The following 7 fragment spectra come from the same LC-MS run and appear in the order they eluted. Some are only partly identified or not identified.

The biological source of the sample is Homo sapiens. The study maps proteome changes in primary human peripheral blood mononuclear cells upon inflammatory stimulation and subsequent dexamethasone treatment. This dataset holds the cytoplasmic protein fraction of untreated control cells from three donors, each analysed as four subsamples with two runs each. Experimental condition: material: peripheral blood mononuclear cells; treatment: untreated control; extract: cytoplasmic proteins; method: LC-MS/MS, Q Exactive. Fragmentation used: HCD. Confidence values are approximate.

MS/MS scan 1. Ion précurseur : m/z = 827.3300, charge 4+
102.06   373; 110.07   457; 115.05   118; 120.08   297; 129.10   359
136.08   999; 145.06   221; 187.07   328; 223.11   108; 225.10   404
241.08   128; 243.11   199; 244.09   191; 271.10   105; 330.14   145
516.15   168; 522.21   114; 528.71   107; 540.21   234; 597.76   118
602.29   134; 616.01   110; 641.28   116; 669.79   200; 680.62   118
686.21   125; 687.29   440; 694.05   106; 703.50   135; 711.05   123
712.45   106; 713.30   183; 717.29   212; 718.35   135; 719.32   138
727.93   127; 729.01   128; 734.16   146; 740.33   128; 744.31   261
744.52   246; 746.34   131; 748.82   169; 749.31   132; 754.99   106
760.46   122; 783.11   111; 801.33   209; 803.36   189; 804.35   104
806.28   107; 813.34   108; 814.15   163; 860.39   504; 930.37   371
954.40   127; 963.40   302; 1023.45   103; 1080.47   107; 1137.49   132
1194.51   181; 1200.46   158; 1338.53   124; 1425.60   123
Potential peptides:
- SHGGGSGFGGESGGSYGGGEEASGSGGGYGGGSGKSSHS, probability 90%
Share of listed intensity explained: 69% | Protein: Keratin, type I cytoskeletal 9 (KRT9, P35527)
Peak labels: 102.06 immonium E, 110.07 immonium H, 115.05 internal GG, 120.08 immonium F, 136.08 immonium Y, 145.06 internal GS, 187.07 internal GE, 225.10 b(2), 243.11 y(2), 244.09 internal GGE, 330.14 y(3), 522.21 b(7)-H2O, 528.71 b(13)-H2O++, 540.21 b(7), 597.76 y(14)++, 602.29 y(6), 641.28 y(15)++, 669.79 y(16)++, 687.29 b(8), 713.30 y(17)++, 744.31 b(9), 746.34 y(8), 748.82 y(18)++, 801.33 b(10), 803.36 y(9), 804.35 y(19)-H2O++, 813.34 y(19)++, 860.39 y(10), 930.37 b(11), 954.40 y(23)-H2O++, 963.40 y(23)++, 1023.45 y(11), 1080.47 y(12), 1137.49 y(13), 1194.51 y(14), 1200.46 b(15)-H2O, 1425.60 y(17)

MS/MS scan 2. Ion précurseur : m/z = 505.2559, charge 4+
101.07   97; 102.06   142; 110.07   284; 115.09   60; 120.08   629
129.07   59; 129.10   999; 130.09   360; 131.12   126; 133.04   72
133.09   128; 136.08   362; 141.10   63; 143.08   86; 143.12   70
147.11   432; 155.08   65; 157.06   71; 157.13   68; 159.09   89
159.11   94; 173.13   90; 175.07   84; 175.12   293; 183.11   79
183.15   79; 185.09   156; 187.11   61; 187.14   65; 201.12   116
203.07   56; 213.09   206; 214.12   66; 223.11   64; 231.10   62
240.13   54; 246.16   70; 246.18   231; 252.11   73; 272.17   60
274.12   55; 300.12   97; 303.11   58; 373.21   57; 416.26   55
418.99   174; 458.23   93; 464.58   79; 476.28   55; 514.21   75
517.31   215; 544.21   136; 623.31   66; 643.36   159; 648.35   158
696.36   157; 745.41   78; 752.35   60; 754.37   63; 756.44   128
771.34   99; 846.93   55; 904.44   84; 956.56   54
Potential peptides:
- LPDSVDWREKGC(+57.02)VTEVK, probability 90%
Share of listed intensity explained: 33% | Protein: Cathepsin S (CTSS, P25774)
Peak labels: 102.06 immonium E, 129.10 y(1)-H2O, 130.09 y(1)-NH3, 133.04 immonium C(cam), 147.11 y(1), 159.09 immonium W, 183.15 a(2), 246.18 y(2), 464.58 y(11)+++, 476.28 y(4), 696.36 y(11)++, 846.93 y(14)++, 904.44 y(15)++

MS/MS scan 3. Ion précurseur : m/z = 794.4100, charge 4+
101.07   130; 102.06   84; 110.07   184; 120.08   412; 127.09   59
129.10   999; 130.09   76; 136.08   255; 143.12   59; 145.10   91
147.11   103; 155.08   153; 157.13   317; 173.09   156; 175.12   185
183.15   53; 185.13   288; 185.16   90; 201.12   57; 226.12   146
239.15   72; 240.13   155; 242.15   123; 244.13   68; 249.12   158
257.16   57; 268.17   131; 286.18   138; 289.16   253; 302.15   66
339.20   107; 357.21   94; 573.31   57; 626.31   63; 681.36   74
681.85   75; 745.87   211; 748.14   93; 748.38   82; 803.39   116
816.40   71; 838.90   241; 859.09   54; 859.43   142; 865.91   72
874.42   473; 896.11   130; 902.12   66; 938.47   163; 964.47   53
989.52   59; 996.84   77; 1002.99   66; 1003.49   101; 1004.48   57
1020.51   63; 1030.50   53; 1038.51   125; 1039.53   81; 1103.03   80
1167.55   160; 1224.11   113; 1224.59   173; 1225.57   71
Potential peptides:
- LATALQ(+0.98)KLEEAEKAADESERGMKVIESRA, probability 60%
- LATALQKLEEAEKAADESERGMKVIESRA at M+1, probability 30%
The extra dalton could be deamidation or an isotope peak.
Protein: Tropomyosin alpha-1 chain (TPM1, P09493)
Peak labels for the first candidate: 102.06 immonium E, 157.13 a(2), 185.13 b(2), 268.17 y(7)+++, 286.18 b(3), 339.20 b(4)-H2O, 357.21 b(4), 626.31 y(17)+++, 681.85 y(12)++, 748.38 y(27)++++, 859.43 y(23)+++, 865.91 y(16)-H2O++, 1003.49 y(18)++, 1030.50 y(19)-NH3++, 1224.59 y(22)++

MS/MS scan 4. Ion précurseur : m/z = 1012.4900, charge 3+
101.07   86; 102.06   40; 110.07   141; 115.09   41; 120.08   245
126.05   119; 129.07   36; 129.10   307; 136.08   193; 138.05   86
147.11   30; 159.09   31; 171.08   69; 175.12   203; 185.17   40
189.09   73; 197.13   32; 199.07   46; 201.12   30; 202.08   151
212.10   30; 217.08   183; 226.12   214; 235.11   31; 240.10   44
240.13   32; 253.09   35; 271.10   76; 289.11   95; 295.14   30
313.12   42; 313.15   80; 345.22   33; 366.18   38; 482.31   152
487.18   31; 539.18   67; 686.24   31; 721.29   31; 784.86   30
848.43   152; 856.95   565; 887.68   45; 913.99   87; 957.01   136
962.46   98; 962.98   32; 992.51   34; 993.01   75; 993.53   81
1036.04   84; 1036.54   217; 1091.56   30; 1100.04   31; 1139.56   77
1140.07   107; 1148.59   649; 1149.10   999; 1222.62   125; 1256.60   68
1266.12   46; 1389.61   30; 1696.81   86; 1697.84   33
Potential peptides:
- SESNSSFPQ(+0.98)SASLPPYFSQGPSNRPPIR, probability 85%
- something unlisted, probability 15%
Share of listed intensity explained: 56% | Protein: Lymphocyte cytosolic protein 2 (LCP2, Q13094)
Peak labels: 101.07 immonium Q, 102.06 immonium E, 120.08 immonium F, 136.08 immonium Y, 175.12 y(1), 189.09 a(2), 199.07 b(2)-H2O, 201.12 internal SL, 202.08 internal SN, 217.08 b(2), 235.11 internal SF, 271.10 internal SNS-H2O, 289.11 internal SNS, 482.31 y(4), 487.18 b(5)-H2O, 721.29 b(7)-H2O, 848.43 y(15)-NH3++, 856.95 y(15)++, 957.01 y(17)++, 992.51 y(18)++, 993.01 y(18)++ isotope, 1036.04 y(19)++, 1091.56 y(20)-H2O++, 1140.07 y(21)-H2O++, 1149.10 y(21)++, 1222.62 y(22)++, 1266.12 y(23)++

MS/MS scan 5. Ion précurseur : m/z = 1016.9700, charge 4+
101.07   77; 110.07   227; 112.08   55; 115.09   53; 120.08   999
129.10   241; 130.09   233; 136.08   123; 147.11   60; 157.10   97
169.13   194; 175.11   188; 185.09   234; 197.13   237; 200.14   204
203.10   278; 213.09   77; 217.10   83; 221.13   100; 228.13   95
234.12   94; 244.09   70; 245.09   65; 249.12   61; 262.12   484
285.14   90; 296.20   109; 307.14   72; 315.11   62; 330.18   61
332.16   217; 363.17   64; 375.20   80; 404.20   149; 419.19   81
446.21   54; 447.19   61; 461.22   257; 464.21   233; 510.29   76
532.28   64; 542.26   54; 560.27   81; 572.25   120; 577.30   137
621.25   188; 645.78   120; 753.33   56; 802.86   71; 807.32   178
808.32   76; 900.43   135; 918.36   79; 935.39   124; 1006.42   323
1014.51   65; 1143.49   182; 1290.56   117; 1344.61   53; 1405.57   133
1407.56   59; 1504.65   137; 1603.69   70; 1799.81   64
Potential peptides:
- TTFNIQDGPDFQDRVVN(+0.98)SETPVVVDFHAQWC(+57.02)GPC(+57.02)K, probability 40%
- TTFNIQDGPDFQ(+0.98)DRVVNSETPVVVDFHAQWC(+57.02)GPC(+57.02)K, probability 25%
- TTFNIQDGPDFQDRVVNSETPVVVDFHAQWC(+57.02)GPC(+57.02)K at M+1, probability 20%
- TTFNIQ(+0.98)DGPDFQDRVVNSETPVVVDFHAQWC(+57.02)GPC(+57.02)K, probability 15%
Protein: Thioredoxin, mitochondrial (TXN2, Q99757)
Peak labels for the first candidate: 101.07 immonium Q, 110.07 immonium H, 120.08 immonium F, 129.10 y(1)-H2O, 130.09 y(1)-NH3, 147.11 y(1), 169.13 internal PV-CO, 175.11 a(2), 185.09 b(2)-H2O, 197.13 internal PV, 200.14 internal NI-CO, 203.10 b(2), 213.09 internal PD, 221.13 internal TF-CO, 228.13 internal NI, 234.12 internal FN-CO, 244.09 internal QD, 249.12 internal TF, 262.12 internal FN, 285.14 internal FH, 296.20 internal PVV, 307.14 y(2), 315.11 internal C(+57.02)GP, 332.16 b(3)-H2O, 363.17 internal TFN, 375.20 internal FNI, 404.20 y(3), 446.21 b(4)-H2O, 447.19 b(4)-NH3, 461.22 y(4), 464.21 b(4), 510.29 internal PVVVD, 560.27 b(5)-NH3, 572.25 y(9)++, 577.30 b(5), 621.25 y(5), 645.78 y(10)++, 807.32 y(6), 900.43 y(15)++, 918.36 y(7)-NH3, 935.39 y(7), 1006.42 y(8), 1143.49 y(9), 1290.56 y(10), 1405.57 y(11), 1504.65 y(12)

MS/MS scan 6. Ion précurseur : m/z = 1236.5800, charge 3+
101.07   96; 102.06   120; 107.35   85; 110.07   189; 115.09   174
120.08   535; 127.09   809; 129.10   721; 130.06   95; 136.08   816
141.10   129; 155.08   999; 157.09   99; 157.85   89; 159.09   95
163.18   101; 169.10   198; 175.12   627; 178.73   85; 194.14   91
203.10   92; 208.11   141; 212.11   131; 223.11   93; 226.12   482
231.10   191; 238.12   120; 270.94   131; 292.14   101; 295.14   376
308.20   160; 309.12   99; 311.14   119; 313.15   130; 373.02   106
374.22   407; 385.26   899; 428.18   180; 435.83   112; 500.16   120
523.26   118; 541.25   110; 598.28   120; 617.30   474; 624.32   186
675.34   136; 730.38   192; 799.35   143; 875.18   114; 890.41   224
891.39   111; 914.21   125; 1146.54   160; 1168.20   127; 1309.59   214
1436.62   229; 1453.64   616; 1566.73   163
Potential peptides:
- GPASGGSGEVDELFDVKNAFYIGSYQQC(+57.02)INEAQR at M+1, probability 85%
- something unlisted, probability 15%
Share of listed intensity explained: 59% | Protein: Coatomer subunit epsilon (COPE, O14579)
Peak labels: 101.07 immonium Q, 102.06 immonium E, 120.08 immonium F, 127.09 a(2), 136.08 immonium Y, 141.10 internal PA-CO, 155.08 b(2), 169.10 internal PA, 175.12 y(1), 208.11 b(3)-H2O, 226.12 b(3), 295.14 b(4)-H2O, 313.15 b(4), 374.22 y(3), 617.30 y(5), 730.38 y(6), 890.41 y(7), 1146.54 y(9), 1309.59 y(10), 1436.62 y(12)-NH3, 1453.64 y(12), 1566.73 y(13)

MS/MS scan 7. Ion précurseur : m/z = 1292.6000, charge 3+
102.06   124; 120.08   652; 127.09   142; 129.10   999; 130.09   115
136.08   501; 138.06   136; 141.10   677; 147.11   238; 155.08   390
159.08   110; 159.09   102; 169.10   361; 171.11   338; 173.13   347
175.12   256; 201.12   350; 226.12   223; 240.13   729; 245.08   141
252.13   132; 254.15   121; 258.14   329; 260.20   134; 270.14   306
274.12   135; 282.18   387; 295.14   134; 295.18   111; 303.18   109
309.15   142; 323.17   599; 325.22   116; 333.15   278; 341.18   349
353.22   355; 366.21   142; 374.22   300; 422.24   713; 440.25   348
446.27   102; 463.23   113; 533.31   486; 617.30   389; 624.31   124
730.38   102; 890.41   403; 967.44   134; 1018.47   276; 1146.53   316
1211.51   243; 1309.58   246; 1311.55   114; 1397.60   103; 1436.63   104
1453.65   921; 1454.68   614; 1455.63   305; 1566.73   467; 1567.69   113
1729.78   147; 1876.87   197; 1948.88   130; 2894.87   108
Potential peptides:
- APGPASGGSGEVDELFDVKNAFYIGSYQQC(+57.02)INEAQR at M+1, probability 75%
- APGPASGGSGEVDELFDVKN(+0.98)AFYIGSYQQC(+57.02)INEAQR, probability 15%
The extra dalton could be deamidation or an isotope peak.
Protein: Coatomer subunit epsilon (COPE, O14579)
Peak labels for the first candidate: 102.06 immonium E, 120.08 immonium F, 127.09 internal PG-CO, 136.08 immonium Y, 141.10 a(2), 155.08 internal PG, 159.08 internal AS, 169.10 b(2), 171.11 internal IG, 175.12 y(1), 226.12 b(3), 240.13 internal IGS-H2O, 245.08 internal DE, 252.13 y(4)++, 258.14 internal IGS, 295.18 a(4), 303.18 y(2), 309.15 y(5)++, 323.17 b(4), 333.15 internal NAF, 374.22 y(3), 463.23 b(6)-H2O, 617.30 y(5), 730.38 y(6), 890.41 y(7), 967.44 b(12), 1018.47 y(8), 1146.53 y(9), 1211.51 b(14), 1309.58 y(10), 1436.63 y(12)-NH3, 1453.65 y(12), 1454.68 y(24)++, 1566.73 y(13), 1729.78 y(14), 1876.87 y(15)